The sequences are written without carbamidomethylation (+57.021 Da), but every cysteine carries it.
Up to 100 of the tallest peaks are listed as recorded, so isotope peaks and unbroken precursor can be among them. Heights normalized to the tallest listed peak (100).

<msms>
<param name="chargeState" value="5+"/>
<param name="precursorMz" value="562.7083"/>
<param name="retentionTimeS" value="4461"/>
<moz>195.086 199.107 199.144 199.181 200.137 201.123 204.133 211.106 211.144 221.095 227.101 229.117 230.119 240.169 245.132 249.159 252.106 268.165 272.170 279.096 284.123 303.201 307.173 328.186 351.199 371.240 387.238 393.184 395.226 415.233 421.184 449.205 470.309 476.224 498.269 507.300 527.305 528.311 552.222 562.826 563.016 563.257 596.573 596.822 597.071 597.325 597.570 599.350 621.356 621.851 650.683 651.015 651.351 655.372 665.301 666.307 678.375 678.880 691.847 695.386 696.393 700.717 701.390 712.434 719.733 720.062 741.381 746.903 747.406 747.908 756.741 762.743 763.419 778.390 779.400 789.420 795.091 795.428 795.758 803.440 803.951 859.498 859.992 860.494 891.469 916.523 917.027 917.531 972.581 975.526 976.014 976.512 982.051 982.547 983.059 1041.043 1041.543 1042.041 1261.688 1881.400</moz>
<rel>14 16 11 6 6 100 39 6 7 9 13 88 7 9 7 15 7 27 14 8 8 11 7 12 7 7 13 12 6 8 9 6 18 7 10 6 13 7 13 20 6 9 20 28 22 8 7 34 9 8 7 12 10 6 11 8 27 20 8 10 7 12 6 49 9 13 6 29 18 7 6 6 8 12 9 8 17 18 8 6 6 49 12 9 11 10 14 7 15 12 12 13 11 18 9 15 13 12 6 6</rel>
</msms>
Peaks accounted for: a2 (201.123), y2 (204.133), b2-H2O (211.106), b2 (229.117), b2 isotope (230.119), internal PEG (284.123), y3 (303.201), b3 (328.186), internal PEGH (421.184), y14^3 (498.269), y10^2 (507.300), internal PEGHM (552.222), y12^2 (621.356), internal PEGHML (665.301), internal PEGHML isotope (666.307), y13^2 (678.375), y13^2 isotope (678.880), y19^3 (700.717), y20^3 (719.733), y20^3 isotope (720.062), y14^2 (746.903), y14^2 isotope (747.406), y14^2 2nd isotope (747.908), y21^3 (762.743), y22^3 (795.091), y22^3 isotope (795.428), y22^3 2nd isotope (795.758), y15^2 (803.440), y17^2 (916.523), y17^2 isotope (917.027), y17^2 2nd isotope (917.531), y18^2 (982.051), y18^2 isotope (982.547)
What it could be:
* VEVVPEGHMLLIHNIDRPGVIGMVGK [99%]
Precursor error: -3.2 ppm
Share of listed intensity explained: 42%
Cleavages seen: 15 of 25
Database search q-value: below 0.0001
Protein match: D-3-phosphoglycerate dehydrogenase (serA, A0A0K2GHQ9)
Location: 450-475
Order not fixed by the main ion series: V1-E2, I15-D16, R17-M23, G25-K26

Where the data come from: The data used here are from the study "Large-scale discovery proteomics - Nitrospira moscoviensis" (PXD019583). The biological material was derived from Nitrospira moscoviensis. Cleaved with trypsin. Data acquired on Q Exactive.